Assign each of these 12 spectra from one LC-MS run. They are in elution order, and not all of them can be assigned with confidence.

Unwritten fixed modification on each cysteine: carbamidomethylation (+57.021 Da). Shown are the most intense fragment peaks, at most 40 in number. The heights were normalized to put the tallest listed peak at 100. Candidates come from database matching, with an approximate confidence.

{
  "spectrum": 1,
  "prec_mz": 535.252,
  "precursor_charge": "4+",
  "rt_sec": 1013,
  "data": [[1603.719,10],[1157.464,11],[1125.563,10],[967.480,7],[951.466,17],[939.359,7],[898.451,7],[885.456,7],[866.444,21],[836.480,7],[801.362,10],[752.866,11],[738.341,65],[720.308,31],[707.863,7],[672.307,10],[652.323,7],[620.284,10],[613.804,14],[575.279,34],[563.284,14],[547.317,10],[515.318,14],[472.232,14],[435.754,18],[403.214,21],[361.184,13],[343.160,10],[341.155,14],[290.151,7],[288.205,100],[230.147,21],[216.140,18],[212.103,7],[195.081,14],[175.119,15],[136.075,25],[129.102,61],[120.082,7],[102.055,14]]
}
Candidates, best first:
* SKYEEM(ox)QTSATKYGDDLR (strong)
Labelled peaks:
m/z 102.055: E immonium
m/z 136.075: Y immonium
m/z 175.119: y1
m/z 288.205: y2
m/z 361.184: b3-H2O
m/z 563.284: y10(2+)
m/z 575.279: y5
m/z 613.804: y11(2+)
m/z 738.341: y6
m/z 866.444: y7
m/z 967.480: y8
m/z 1125.563: y10
m/z 1603.719: b14-NH3

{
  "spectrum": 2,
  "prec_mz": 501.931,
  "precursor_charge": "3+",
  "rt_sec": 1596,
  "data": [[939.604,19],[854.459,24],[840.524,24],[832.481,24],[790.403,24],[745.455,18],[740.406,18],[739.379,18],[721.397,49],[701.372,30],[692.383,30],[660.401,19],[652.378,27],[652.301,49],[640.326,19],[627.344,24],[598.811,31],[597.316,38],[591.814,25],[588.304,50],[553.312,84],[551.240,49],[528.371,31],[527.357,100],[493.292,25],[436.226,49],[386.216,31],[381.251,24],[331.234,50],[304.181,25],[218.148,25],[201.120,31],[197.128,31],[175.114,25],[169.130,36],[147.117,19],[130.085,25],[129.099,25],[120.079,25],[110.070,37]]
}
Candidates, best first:
* IRGPEVSLTDAM(ox)AK (strong)
Labelled peaks:
m/z 130.085: y1-NH3
m/z 201.120: y2-NH3
m/z 218.148: y2
m/z 436.226: y4
m/z 551.240: y5
m/z 553.312: b5
m/z 588.304: y6-CH4SO
m/z 652.301: y6
m/z 652.378: b6
m/z 721.397: b7-H2O

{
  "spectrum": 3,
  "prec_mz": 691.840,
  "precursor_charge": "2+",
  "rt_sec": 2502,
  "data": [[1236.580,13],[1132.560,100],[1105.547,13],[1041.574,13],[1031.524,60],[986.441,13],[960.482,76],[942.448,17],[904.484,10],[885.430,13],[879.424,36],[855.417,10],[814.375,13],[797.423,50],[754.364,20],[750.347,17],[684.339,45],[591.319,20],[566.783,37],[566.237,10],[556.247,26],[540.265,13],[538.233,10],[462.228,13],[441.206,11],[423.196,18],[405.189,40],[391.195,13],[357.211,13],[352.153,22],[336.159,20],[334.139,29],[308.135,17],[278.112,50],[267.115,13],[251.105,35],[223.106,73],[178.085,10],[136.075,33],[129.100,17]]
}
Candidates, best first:
* SYTAYIKDYMK (very strong)
Labelled peaks:
m/z 136.075: Y immonium
m/z 223.106: a2
m/z 251.105: b2
m/z 334.139: b3-H2O
m/z 352.153: b3
m/z 357.211: int IKD
m/z 423.196: b4
m/z 538.233: y4-H2O
m/z 556.247: y4
m/z 566.783: y9(2+)
m/z 684.339: y5
m/z 797.423: y6
m/z 942.448: b8
m/z 960.482: y7
m/z 1031.524: y8
m/z 1132.560: y9
m/z 1236.580: b10

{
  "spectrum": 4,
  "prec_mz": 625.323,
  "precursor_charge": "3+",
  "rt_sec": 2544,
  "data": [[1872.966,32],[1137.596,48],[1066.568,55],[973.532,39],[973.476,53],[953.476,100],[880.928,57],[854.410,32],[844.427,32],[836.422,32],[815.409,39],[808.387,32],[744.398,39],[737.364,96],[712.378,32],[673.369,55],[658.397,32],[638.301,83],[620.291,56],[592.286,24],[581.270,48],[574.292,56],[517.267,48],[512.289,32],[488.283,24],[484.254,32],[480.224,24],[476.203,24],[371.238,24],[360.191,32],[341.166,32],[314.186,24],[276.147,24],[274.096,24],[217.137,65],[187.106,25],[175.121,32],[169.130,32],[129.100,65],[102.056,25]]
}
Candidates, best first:
* AVGFHPSGTVLAVGTM(ox)TGR (strong)
Labelled peaks:
m/z 175.121: y1
m/z 480.224: y4
m/z 574.292: y6-CH4SO
m/z 581.270: y5
m/z 620.291: y6-H2O
m/z 638.301: y6
m/z 737.364: y7
m/z 744.398: y8-CH4SO
m/z 808.387: y8
m/z 815.409: y16-NH3(2+)
m/z 854.410: b9
m/z 953.476: b10
m/z 1066.568: b11
m/z 1137.596: b12

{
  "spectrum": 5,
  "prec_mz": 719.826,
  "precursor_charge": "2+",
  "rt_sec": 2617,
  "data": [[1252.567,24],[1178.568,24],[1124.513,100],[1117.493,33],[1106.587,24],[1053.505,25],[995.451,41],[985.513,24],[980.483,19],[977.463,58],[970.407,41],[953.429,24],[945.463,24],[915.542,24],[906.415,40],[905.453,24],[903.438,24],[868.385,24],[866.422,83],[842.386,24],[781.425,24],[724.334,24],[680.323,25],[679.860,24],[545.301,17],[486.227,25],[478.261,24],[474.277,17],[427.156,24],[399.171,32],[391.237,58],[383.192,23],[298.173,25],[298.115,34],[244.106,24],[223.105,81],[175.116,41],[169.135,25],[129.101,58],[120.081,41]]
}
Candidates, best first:
* WGAEESVSDSPFK (very strong)
Labelled peaks:
m/z 120.081: F immonium
m/z 129.101: y1-H2O
m/z 244.106: b2
m/z 391.237: y3
m/z 478.261: y4
m/z 680.323: y6
m/z 866.422: y8
m/z 977.463: y9-H2O
m/z 995.451: y9
m/z 1124.513: y10
m/z 1252.567: y12

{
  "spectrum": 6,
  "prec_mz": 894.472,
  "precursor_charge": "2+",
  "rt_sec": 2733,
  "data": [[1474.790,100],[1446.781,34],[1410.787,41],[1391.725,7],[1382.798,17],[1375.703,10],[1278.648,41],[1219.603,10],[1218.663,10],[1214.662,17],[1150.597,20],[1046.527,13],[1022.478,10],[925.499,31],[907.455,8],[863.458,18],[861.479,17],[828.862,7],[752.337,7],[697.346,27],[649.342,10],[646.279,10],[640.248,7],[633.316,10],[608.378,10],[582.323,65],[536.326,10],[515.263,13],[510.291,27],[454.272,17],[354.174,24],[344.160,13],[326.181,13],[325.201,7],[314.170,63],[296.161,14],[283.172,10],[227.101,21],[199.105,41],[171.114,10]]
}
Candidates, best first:
* GAKPEVPVM(ox)PQGAPVPTP (strong)
Labelled peaks:
m/z 199.105: y2-H2O
m/z 227.101: int PE
m/z 296.161: y3-H2O
m/z 314.170: y3
m/z 354.174: int PQGA
m/z 510.291: y5
m/z 582.323: b6
m/z 861.479: b9-CH4SO
m/z 863.458: y9
m/z 1150.597: b11
m/z 1278.648: b13
m/z 1375.703: b14

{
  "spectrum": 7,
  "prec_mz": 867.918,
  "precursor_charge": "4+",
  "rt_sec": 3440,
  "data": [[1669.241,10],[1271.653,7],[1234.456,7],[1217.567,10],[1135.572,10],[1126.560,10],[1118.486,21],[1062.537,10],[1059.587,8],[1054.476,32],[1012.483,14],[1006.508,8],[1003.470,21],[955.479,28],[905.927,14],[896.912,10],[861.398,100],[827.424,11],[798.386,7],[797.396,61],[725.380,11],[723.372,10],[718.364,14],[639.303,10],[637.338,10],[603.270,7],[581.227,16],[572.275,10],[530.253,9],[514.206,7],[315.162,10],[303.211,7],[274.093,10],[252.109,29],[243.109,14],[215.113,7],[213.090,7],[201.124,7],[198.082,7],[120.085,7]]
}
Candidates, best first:
* NHAEELAALRAQMSSSNVNVEVDAAPQQDM(ox)AR (strong)
Labelled peaks:
m/z 252.109: b2
m/z 581.227: b5
m/z 718.364: b13(2+)
m/z 797.396: y7-CH4SO
m/z 861.398: y7
m/z 896.912: b17-H2O(2+)
m/z 905.927: b17(2+)
m/z 955.479: b18(2+)
m/z 1003.470: y9
m/z 1006.508: y28(3+)
m/z 1012.483: b19(2+)
m/z 1118.486: y10
m/z 1126.560: b21(2+)
m/z 1217.567: y11

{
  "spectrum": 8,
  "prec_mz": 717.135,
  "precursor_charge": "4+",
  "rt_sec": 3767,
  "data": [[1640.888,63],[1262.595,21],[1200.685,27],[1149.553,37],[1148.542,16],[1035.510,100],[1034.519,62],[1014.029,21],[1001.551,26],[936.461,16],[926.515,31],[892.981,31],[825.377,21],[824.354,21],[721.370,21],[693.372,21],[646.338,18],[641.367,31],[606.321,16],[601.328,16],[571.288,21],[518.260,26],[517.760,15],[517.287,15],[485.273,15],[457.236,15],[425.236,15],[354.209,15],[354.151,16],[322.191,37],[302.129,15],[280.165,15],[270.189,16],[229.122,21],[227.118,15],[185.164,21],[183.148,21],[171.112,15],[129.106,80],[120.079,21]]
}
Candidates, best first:
* AKEAIQPTLEGSPTGGQAKEILEELQK (strong)
Labelled peaks:
m/z 641.367: b6
m/z 646.338: y5
m/z 693.372: y12(2+)
m/z 892.981: y17(2+)
m/z 1001.551: y8
m/z 1014.029: y19(2+)
m/z 1200.685: y10
m/z 1640.888: y15

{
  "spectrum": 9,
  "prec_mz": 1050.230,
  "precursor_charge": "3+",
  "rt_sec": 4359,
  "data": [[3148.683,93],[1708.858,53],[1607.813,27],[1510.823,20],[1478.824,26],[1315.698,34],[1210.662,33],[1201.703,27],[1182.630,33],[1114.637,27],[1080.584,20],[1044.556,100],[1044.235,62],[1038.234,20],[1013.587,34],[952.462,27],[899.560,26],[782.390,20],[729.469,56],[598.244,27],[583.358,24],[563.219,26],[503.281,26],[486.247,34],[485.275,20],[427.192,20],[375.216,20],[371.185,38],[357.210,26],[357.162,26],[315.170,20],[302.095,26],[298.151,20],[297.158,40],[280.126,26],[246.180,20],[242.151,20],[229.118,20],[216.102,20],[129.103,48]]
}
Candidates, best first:
* QSVEGDIAGLKTLKTEYNSTNAVLLQEVK (strong)
Labelled peaks:
m/z 216.102: b2
m/z 229.118: int VE
m/z 242.151: int LQ
m/z 246.180: y2
m/z 297.158: b3-H2O
m/z 302.095: int EGD
m/z 315.170: b3
m/z 357.210: y3-H2O
m/z 375.216: y3
m/z 485.275: y4-H2O
m/z 486.247: y4-NH3
m/z 503.281: y4
m/z 598.244: b6-H2O
m/z 899.560: y8
m/z 952.462: b10-H2O
m/z 1013.587: y9
m/z 1044.235: precursor-H2O(3+)
m/z 1044.556: precursor-NH3(3+)
m/z 1080.584: b11-H2O
m/z 1114.637: y10
m/z 1210.662: y22(2+)
m/z 1315.698: y12
m/z 1510.823: y28(2+)
m/z 1607.813: y14
m/z 1708.858: y15

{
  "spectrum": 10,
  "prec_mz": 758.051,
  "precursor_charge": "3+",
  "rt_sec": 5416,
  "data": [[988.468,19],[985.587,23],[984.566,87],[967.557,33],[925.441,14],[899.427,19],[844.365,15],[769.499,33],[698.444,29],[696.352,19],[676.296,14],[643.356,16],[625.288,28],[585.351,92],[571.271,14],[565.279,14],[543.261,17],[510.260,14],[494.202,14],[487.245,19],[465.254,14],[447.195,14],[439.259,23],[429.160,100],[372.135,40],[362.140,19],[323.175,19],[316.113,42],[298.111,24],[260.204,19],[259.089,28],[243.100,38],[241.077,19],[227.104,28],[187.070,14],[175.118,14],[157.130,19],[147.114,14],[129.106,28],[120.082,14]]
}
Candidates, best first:
* (ac)-AEEGITAGGVM(ox)DVNTALPEVLK (strong)
Labelled peaks:
m/z 147.114: y1
m/z 187.070: int EG
m/z 227.104: int PE
m/z 243.100: b2
m/z 316.113: int EEG
m/z 362.140: int VM(ox)D
m/z 372.135: b3
m/z 429.160: b4
m/z 585.351: y5
m/z 625.288: b6-H2O
m/z 698.444: y6
m/z 967.557: y9-NH3
m/z 984.566: y9

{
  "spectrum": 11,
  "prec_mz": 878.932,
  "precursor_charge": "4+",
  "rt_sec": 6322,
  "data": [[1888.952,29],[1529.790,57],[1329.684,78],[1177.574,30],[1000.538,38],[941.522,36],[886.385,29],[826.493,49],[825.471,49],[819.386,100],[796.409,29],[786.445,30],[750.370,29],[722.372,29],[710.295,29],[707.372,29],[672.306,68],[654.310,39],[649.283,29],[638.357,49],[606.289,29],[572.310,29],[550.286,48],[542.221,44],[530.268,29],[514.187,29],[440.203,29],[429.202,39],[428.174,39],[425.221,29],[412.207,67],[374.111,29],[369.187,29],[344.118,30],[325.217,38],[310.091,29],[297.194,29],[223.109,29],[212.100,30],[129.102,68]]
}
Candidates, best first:
* (ac)-SDEGKLFIGGLSYDTTEQSLEEAFSKYGSIAK (weak)
Labelled peaks:
m/z 129.102: y1-H2O
m/z 542.221: b5-NH3
m/z 638.357: y6
m/z 654.310: b6-H2O
m/z 819.386: b7
m/z 1000.538: y9
m/z 1177.574: y21(2+)
m/z 1329.684: y12
m/z 1529.790: y14

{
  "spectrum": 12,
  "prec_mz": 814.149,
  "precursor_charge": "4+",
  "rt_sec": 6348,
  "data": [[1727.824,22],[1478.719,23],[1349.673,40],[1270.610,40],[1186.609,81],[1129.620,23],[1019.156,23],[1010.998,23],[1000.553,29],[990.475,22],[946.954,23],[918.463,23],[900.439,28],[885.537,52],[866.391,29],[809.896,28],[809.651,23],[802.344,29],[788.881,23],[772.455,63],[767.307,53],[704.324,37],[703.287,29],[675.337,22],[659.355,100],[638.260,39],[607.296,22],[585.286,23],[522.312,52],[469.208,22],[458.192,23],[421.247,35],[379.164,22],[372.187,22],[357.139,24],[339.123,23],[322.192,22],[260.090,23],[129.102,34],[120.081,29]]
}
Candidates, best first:
* TPSGDFVTLEEGKGDLEEYGEDLLHTVFR (very strong)
Labelled peaks:
m/z 120.081: F immonium
m/z 260.090: int SGD
m/z 322.192: y2
m/z 357.139: int PSGD
m/z 372.187: int EGKG
m/z 458.192: b5
m/z 522.312: y4
m/z 659.355: y5
m/z 675.337: y11(2+)
m/z 704.324: b7
m/z 772.455: y6
m/z 788.881: y28(4+)
m/z 809.651: precursor-H2O(4+)
m/z 809.896: precursor-NH3(4+)
m/z 885.537: y7
m/z 900.439: b9-H2O
m/z 918.463: b9
m/z 946.954: y16(2+)
m/z 1000.553: y8
m/z 1010.998: y17(2+)
m/z 1019.156: y27(3+)
m/z 1129.620: y9
m/z 1186.609: y10
m/z 1349.673: y11
m/z 1478.719: y12

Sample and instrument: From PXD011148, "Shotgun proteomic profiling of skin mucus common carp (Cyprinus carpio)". This sample is of Cyprinus carpio origin. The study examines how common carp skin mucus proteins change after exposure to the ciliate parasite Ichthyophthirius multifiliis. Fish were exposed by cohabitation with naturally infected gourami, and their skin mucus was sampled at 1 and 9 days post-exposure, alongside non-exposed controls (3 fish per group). Conditions of this sample: material: skin mucus; treatment: Ichthyophthirius multifiliis exposure by cohabitation; time: 1 day post-exposure; group: exposed 1 day. Enzyme: trypsin. The experiment used TripleTOF 5600 as its mass spectrometer.